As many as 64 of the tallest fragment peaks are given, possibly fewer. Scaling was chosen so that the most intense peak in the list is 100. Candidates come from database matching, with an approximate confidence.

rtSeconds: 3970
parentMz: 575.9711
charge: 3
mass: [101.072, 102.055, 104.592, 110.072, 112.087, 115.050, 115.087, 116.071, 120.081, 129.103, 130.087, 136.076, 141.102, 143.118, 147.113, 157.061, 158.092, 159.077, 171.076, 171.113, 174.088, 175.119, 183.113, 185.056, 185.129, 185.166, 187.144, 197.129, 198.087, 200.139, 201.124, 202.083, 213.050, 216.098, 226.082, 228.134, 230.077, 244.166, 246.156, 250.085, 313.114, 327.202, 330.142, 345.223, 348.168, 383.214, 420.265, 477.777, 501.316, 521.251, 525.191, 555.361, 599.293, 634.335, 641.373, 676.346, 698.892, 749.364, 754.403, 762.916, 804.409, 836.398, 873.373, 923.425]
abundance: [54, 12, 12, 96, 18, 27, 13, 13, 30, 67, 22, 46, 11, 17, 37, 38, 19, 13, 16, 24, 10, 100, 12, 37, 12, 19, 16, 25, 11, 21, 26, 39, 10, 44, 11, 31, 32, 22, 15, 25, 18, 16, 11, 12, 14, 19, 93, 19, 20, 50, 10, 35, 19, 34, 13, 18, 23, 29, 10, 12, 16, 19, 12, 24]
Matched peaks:
101.072,imm Q
112.087,imm R-NH3
158.092,y1-NH3
174.088,a2
175.119,y1
185.056,b2-NH3
202.083,b2
246.156,y2
313.114,b3-NH3
330.142,b3
345.223,y3
420.265,y7^2
477.777,y8^2
555.361,y5
698.892,y12^2
754.403,y13-NH3^2
762.916,y13^2
Putative IDs:
- SNQNTNIN(deam)QRPIVAR - 0.75
- SNQN(deam)TNINQRPIVAR - 0.25
Same sequence; the site is what is uncertain.
Protein's organism: Bordetella bronchiseptica | Measured neutral mass: 1724.891 Da

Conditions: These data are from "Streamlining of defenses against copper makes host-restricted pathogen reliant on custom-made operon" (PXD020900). The sample is from Bordetella bronchiseptica. The sample: material: cells; medium: Stainer-Scholte medium. Proteolytic enzyme: trypsin. Note that the instrument was Q Exactive.